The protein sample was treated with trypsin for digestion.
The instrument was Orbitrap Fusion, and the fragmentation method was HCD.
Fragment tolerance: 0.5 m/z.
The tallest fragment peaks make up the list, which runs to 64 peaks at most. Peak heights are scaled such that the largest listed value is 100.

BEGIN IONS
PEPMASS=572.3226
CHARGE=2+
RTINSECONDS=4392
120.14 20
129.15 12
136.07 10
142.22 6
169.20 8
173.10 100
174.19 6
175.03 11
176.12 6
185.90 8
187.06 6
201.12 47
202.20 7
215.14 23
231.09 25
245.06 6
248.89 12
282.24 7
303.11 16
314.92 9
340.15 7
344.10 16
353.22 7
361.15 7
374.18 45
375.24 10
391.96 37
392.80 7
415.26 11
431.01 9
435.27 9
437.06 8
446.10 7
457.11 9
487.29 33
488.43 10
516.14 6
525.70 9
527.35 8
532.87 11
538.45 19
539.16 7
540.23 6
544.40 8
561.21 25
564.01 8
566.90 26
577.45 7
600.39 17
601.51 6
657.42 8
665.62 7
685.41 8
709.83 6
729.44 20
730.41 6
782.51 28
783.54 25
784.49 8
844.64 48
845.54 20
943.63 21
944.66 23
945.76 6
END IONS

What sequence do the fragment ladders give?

The precursor ion (m/z 572.3226, charge 2+) has a neutral mass of 1142.631 Da.

We read the y series from the C-terminus, starting from water plus a proton (19.018):
y1 175.03: +156.01 = R
y2 303.11: +128.08 = K/Q
y3 374.18: +71.07 = A
y4 487.29: +113.11 = L/I
y5 600.39: +113.10 = L/I
y6 729.44: +129.05 = E
y7 844.64: +115.20 = D
y8 943.63: +98.99 = V
From the last y ion up to MH+: 200.01 = possibly A + E, or L/I + S, or T + V

With a proton (1.007) as the starting point, the b ladder from the N-terminus reads:
b2 201.12: +200.11 = possibly A + E, or L/I + S, or T + V
b4 415.26: +214.14 = possibly D + V, or L/I + T
b5 544.40: +129.14 = E
b6 657.42: +113.02 = L/I

Together the steps give {200.11}VDELLA(K/Q)R, with each open stretch written as its mass. Mass does not tell L from I, so L stands for either.

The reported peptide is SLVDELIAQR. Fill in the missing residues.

200.11 = SL (calculated 200.116)
Whole peptide: calculated 1142.630 Da, measured 1142.631.

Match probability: 99%
Peak labels:
- a2, 173.10
- y1, 175.03
- b2, 201.12
- b3-H2O, 282.24
- y2, 303.11
- y3, 374.18
- y3 M+1, 375.24
- b4, 415.26
- y4, 487.29
- y4 M+1, 488.43
- b5, 544.40
- y5, 600.39
- y5 M+1, 601.51
- b6, 657.42
- y6, 729.44
- y6 M+1, 730.41
- y7, 844.64
- y7 M+1, 845.54
- y8, 943.63